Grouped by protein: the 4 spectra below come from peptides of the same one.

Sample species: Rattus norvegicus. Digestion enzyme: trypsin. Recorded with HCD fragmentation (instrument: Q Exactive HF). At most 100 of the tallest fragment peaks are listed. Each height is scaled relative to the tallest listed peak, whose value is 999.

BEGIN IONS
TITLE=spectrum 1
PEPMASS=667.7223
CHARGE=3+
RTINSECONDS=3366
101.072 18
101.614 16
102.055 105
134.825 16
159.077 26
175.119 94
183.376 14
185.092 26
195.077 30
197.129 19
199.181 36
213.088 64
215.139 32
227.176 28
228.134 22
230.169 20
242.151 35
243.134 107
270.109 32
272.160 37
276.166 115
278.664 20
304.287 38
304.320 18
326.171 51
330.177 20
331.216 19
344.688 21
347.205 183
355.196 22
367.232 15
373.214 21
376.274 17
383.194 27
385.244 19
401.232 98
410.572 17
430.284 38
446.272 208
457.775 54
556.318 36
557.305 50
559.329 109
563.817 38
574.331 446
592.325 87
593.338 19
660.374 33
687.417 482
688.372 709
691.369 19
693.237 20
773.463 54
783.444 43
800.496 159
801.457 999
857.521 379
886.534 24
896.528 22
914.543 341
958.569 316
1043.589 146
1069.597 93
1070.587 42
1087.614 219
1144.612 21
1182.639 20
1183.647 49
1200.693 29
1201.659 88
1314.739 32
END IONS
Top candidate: (tmt)-TVEELLETGLIQVATR (prob. 0.99)
Interpreted peaks:
175.119: y1
276.166: y2
347.205: y3
446.272: y4
574.331: y5
687.417: y6
800.496: y7
857.521: y8
958.569: y9
1087.614: y10
1200.693: y11
331.216: b1
430.284: b2
559.329: b3
688.372: b4
801.457: b5
914.543: b6
1043.589: b7
1201.659: b9
1314.739: b10
330.177: y3-NH3
556.318: y5-H2O
557.305: y5-NH3
278.664: y5-H2O^2
1069.597: y10-H2O
1070.587: y10-NH3
783.444: b5-H2O
896.528: b6-H2O
1183.647: b9-H2O
660.374: a4
773.463: a5
159.077: int TG
199.181: int LL-CO
215.139: int EL-CO
227.176: int LL
228.134: int QV
242.151: int IQ
243.134: int EL
272.160: int TGL
385.244: int TGLI
101.072: Q immonium
102.055: E immonium
230.169: intact tag

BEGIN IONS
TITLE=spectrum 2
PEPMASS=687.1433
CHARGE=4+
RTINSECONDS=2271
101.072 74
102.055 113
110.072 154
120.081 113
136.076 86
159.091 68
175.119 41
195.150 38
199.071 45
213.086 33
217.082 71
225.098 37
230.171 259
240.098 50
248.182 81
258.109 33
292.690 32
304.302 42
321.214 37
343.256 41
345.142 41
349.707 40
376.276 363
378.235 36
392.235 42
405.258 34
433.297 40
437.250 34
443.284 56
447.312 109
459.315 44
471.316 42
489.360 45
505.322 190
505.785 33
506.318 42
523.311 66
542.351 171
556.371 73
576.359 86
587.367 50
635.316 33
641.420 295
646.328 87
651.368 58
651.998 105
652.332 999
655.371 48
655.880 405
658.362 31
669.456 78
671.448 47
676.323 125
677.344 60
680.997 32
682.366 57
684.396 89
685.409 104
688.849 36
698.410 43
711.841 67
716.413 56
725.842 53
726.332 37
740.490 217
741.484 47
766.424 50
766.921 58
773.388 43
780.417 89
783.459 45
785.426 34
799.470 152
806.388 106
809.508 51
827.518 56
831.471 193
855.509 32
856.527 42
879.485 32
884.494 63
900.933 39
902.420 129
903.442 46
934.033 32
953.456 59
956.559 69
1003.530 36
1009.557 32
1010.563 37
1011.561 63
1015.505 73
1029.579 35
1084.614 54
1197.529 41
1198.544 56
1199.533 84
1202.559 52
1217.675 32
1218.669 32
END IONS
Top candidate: (tmt)-LQAVVSEQPNK(tmt)DVVEQM(ox)K(tmt) (prob. 0.99)
Interpreted peaks:
376.276: y1
523.311: y2
651.368: y3
780.417: y4
879.485: y5
831.471: y10^2
1003.530: y13^2
343.256: b1
471.316: b2
542.351: b3
641.420: b4
740.490: b5
827.518: b6
956.559: b7
1084.614: b8
884.494: b12^2
934.033: b13^2
459.315: y2-CH4SO
587.367: y3-CH4SO
716.413: y4-CH4SO
1029.579: y7-CH4SO
799.470: y10-CH4SO^2
809.508: b6-H2O
345.142: int SEQ
783.459: int PNK(tmt)DV
101.072: Q immonium
102.055: E immonium
230.171: intact tag

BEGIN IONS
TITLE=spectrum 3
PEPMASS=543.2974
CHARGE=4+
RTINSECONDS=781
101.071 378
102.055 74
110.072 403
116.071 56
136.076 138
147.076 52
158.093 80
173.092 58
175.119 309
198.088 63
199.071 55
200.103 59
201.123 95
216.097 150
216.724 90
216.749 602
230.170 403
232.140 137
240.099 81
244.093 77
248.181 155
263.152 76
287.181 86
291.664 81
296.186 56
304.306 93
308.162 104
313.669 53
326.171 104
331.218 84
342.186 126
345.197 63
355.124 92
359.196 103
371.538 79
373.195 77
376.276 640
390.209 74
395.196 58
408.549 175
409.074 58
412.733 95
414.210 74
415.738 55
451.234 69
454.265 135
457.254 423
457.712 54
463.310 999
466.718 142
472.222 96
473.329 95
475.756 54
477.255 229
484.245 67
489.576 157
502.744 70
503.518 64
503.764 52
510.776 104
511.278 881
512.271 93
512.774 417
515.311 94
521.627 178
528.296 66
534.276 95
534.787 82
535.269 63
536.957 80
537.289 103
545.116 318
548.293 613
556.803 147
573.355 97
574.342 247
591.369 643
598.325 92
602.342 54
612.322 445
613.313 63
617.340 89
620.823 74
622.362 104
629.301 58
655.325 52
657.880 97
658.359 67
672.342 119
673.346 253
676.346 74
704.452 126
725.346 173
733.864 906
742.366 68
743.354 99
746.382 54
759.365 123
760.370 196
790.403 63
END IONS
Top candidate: (tmt)-RTAEHEAAQQDLQSK(tmt) (prob. 0.99)
Interpreted peaks:
376.276: y1
463.310: y2
591.369: y3
296.186: y3^2
704.452: y4
412.733: b5^2
477.255: b6^2
512.774: b7^2
342.186: b7^3
548.293: b8^2
612.322: b9^2
408.549: b9^3
676.346: b10^2
451.234: b10^3
733.864: b11^2
489.576: b11^3
790.403: b12^2
573.355: y3-H2O
574.342: y3-NH3
287.181: y3-H2O^2
503.764: b7-H2O^2
725.346: b11-NH3^2
173.092: int TA
198.088: int QS-H2O
200.103: int AQ
216.097: int QS
244.093: int QD
101.071: Q immonium
102.055: E immonium
110.072: H immonium
230.170: intact tag

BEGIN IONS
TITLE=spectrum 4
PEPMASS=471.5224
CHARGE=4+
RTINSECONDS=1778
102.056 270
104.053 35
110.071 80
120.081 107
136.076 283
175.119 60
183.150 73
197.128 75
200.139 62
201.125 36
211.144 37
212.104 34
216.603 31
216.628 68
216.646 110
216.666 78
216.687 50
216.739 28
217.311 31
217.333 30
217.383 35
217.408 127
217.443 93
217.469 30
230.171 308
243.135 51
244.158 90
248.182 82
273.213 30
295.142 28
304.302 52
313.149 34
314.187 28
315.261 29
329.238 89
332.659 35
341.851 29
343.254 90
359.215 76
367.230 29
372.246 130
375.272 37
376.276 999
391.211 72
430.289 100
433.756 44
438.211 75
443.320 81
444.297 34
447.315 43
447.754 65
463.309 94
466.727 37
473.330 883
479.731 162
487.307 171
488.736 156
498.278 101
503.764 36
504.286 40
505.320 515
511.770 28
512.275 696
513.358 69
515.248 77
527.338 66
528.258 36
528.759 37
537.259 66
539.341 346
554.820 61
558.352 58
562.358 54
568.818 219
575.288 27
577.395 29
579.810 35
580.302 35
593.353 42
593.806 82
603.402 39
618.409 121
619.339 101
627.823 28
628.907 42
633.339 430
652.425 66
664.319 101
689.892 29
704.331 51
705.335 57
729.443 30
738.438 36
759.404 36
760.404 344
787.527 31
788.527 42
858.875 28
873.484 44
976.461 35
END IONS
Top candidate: (tmt)-EREHLEIELEK(tmt) (prob. 0.99)
Interpreted peaks:
376.276: y1
505.320: y2
618.409: y3
359.215: b1
391.211: b4^2
447.754: b5^2
512.275: b6^2
341.851: b6^3
568.818: b7^2
633.339: b8^2
487.307: y2-H2O
244.158: y2-H2O^2
729.443: y4-H2O
503.764: b6-NH3^2
102.056: E immonium
110.071: H immonium
230.171: intact tag

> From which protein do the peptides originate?
Kinectin 1 (Ktn1, A0A8I6A4W2).

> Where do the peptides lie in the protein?
RTAEHEAAQQDLQSK (509-523), LQAVVSEQPNKDVVEQMK (719-736), TVEELLETGLIQVATR (748-763), EREHLEIELEK (1179-1189).

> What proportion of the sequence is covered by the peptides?
Residue count: 60 covered of 1325 total (5%).